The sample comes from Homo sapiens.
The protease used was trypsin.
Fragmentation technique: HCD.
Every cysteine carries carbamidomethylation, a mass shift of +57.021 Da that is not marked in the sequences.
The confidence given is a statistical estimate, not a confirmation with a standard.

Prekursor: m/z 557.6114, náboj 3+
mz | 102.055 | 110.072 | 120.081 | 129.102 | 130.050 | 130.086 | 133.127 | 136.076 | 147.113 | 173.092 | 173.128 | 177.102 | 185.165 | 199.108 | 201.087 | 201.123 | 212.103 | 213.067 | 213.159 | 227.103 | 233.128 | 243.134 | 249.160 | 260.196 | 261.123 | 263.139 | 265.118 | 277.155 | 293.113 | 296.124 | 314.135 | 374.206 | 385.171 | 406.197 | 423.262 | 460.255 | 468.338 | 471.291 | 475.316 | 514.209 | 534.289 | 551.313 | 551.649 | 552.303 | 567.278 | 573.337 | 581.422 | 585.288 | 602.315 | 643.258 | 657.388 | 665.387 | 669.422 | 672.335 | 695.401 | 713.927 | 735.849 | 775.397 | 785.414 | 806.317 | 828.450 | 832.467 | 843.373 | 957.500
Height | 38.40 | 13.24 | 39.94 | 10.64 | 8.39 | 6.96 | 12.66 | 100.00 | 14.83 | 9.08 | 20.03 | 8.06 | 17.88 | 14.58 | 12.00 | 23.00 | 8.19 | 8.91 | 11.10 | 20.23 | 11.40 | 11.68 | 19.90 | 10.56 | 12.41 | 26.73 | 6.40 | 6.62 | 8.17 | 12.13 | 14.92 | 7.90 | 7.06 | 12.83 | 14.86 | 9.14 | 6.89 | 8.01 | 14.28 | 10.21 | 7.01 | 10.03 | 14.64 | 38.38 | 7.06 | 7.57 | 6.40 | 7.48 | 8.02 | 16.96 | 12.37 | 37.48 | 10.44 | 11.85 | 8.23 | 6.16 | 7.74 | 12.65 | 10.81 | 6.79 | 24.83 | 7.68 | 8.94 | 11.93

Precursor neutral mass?
1669.812 Da, the result of (m/z minus 1.00728) times 3.

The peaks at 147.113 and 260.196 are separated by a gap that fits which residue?
Peak-to-peak difference 113.083; matches leucine or isoleucine (L/I), residue mass 113.084.

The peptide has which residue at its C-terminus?
K (lysine).

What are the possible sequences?
LSPESAEEYIEYLK, 99%

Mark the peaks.
immonium E at 102.06, y1-H2O at 129.10, y1-NH3 at 130.09, immonium Y at 136.08, y1 at 147.11, a2 at 173.13, b2 at 201.12, y2 at 260.20, internal SPE-H2O at 296.12, internal SPE at 314.14, internal PESA at 385.17, internal EYI at 406.20, y3 at 423.26, y4-H2O at 534.29, y4 at 552.30, b6-H2O at 567.28, b6 at 585.29, internal PESAEE at 643.26, y5 at 665.39, y12++ at 735.85, y6 at 828.45, b8 at 843.37, y7 at 957.50

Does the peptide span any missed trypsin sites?
Count: 0.